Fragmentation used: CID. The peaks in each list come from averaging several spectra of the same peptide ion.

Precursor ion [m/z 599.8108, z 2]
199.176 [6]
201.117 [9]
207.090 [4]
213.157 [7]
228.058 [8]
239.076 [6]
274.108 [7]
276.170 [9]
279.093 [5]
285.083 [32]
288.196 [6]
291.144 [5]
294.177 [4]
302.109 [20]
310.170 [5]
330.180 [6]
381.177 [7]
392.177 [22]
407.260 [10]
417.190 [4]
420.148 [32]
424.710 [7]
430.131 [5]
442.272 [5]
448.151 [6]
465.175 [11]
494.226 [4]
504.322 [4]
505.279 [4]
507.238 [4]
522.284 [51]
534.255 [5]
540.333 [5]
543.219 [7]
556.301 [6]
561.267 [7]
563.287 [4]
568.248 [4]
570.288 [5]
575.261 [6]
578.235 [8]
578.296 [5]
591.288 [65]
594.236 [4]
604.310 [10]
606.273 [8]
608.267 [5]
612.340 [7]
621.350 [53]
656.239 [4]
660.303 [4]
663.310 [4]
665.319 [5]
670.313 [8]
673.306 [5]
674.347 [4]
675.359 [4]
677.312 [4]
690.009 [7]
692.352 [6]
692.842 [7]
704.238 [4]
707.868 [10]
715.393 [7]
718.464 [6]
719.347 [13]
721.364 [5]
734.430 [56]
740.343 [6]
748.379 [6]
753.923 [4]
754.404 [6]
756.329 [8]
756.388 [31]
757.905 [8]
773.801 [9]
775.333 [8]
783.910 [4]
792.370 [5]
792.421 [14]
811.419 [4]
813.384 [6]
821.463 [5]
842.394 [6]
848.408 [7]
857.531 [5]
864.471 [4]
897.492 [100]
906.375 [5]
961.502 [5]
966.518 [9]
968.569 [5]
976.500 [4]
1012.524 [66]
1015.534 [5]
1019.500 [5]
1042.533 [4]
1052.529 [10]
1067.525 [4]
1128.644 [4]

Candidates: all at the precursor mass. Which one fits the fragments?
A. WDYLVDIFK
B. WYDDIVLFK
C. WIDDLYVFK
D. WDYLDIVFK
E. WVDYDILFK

Option A: WDYLVDIFK. A count of matched b and y ions gives 10 for A, 7 for B, 4 for C, 8 for D and 5 for E.

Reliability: confident
Peak assignments:
213.157,int. LV
274.108,a2
276.170,y2-H2O
279.093,int. DY
294.177,y2
302.109,b2
392.177,int. DYL
407.260,y3
465.175,b3
522.284,y4
591.288,parent-NH3²⁺
621.350,y5
677.312,b5
734.430,y6
897.492,y7
1012.524,y8